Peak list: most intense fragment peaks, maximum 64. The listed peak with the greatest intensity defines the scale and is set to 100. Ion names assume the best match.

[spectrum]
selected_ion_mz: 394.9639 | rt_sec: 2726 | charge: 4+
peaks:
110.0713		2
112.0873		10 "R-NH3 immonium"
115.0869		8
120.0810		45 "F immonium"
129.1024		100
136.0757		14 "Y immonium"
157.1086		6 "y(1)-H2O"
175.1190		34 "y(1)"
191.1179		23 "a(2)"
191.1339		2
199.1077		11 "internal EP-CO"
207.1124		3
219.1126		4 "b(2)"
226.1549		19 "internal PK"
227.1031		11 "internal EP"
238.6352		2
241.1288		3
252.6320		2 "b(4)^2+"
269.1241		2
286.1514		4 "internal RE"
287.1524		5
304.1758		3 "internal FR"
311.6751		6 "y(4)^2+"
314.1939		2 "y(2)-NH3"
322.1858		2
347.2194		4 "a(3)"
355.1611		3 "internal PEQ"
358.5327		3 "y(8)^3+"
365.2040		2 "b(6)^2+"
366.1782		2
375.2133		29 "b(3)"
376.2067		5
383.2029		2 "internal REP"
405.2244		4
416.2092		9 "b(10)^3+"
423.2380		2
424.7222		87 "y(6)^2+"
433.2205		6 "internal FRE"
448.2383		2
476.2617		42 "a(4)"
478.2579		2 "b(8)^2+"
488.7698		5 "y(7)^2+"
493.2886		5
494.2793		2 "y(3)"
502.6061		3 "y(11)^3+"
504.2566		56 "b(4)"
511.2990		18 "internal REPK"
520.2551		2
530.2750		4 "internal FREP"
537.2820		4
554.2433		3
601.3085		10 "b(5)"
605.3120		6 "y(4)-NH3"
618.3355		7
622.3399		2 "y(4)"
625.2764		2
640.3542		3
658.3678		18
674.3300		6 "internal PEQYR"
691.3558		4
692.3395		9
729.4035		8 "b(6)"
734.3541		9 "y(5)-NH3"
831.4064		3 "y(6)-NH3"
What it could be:
1) AFREPKPEQYRR	very high, 99%
Modified residues: none
Monoisotopic mass: 1575.8270 Da
Bond coverage: 10 of 11
From protein: Uncharacterized protein (LtaPh_2900400, A0A640KKK9)
Residues whose order the peaks leave open: P7-E8

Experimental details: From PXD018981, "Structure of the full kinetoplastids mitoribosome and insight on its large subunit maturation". Species in the dataset: Leishmania tarentolae and Trypanosoma cruzi cruzi. Digestion protease: trypsin. For these measurements the instrument was Q Exactive.